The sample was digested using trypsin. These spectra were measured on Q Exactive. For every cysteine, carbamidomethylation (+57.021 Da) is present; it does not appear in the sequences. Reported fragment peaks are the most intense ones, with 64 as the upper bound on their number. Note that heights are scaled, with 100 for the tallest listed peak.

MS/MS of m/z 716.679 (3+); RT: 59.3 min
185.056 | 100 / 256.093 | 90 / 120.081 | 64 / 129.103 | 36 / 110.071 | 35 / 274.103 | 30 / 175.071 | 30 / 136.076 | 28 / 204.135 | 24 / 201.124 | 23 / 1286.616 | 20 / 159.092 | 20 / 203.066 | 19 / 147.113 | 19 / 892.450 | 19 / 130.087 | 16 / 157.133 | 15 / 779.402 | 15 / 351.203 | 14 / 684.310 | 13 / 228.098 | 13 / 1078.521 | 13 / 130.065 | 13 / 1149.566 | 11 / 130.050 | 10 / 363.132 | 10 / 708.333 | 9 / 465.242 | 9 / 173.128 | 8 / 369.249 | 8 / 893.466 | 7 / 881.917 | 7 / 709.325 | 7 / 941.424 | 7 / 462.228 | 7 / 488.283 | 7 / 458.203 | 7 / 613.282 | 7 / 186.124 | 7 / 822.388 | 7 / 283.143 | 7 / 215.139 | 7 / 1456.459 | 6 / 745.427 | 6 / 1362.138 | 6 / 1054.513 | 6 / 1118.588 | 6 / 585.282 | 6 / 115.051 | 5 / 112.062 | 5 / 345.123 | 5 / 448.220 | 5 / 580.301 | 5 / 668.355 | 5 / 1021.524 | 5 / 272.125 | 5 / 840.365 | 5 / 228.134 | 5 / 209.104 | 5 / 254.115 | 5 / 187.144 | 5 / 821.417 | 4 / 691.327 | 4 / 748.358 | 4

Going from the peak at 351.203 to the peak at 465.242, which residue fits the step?
Between the peaks lies a gap of 114.039, matching asparagine (N), for which the residue mass is 114.043.

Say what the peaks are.
147.113,y1 +K
204.135,y2 +G
351.203,y3 +F
465.242,y4 +N
708.333,y6 +NE
821.417,y7 +L
892.450,y8 +A
1078.521,y9 +W
1149.566,y10 +A
1286.616,y11 +H
203.066,b2 +DS
274.103,b3 +A
129.103,y1-H2O
130.087,y1-NH3
186.124,y2-H2O
448.220,y4-NH3
822.388,y14-NH3++
185.056,b2-H2O
256.093,b3-H2O
175.071,a2
187.144,internal-IT-CO
209.104,internal-HA
215.139,internal-IT
228.134,internal-LN
345.123,internal-TCT-H2O
363.132,internal-TCT
110.071,imm H
120.081,imm F
159.092,imm W

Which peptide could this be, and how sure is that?
* DSAITCTLHAWALNENFGK	confident, 99%

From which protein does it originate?
MscS family small conductance mechanosenstiveion channel (tpn32, S6A0L1, Treponema pedis), residues 247 to 265.

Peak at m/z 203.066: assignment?
The ion at m/z 203.066 is b2, corresponding to the first 2 residues (DS), charge 1+.

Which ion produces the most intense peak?
That's b2-H2O at m/z 185.056, in other words the first 2 residues (DS), charge 1+ after loss of water.